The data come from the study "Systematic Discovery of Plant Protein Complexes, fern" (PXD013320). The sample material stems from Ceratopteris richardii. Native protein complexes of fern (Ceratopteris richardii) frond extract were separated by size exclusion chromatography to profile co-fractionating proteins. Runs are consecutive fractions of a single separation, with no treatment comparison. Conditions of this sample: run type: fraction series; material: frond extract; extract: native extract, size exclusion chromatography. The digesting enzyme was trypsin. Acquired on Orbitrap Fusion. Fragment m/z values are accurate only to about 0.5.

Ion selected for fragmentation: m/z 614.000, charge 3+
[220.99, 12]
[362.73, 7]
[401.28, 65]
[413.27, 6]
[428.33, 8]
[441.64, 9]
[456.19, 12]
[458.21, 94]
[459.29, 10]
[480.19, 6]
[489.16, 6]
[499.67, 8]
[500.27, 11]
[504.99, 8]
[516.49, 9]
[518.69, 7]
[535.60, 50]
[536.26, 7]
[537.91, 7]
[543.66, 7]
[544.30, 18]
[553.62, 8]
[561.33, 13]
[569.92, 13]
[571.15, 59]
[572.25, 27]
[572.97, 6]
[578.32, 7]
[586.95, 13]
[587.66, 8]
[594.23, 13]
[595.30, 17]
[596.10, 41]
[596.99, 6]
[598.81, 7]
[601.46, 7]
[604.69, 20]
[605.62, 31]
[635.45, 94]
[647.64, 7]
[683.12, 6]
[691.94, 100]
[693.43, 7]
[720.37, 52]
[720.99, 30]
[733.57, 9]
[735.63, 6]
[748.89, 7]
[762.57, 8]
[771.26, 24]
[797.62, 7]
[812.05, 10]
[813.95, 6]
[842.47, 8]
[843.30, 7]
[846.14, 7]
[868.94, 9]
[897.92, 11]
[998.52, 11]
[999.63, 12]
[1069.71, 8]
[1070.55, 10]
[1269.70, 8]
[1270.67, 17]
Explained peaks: y3 401.28, y4 458.21, y7 771.26, y8 842.47, y11^2+ 578.32, b9 998.52, b9^2+ 500.27, b10 1069.71, b10^2+ 535.60, b12 1269.70, b12^2+ 635.45, b13^2+ 691.94, b14^2+ 720.37, y10-H2O^2+ 504.99, y5 or b11^2+ 571.15, y4 13C 459.29
Suggested sequence: FPLEVVEAIAAEIGPER - fairly confident
Modified residues: none
Chemical formula: C84H134N20O26
Matched intensity: 53%
Bond coverage: 6 of 16
Protein: NADH:flavin oxidoreductase/NADH oxidase N-terminal domain-containing protein (KP509_11G058100, A0A8T2TUW8)
Protein positions: 226-242
Taxon: Ceratopteris richardii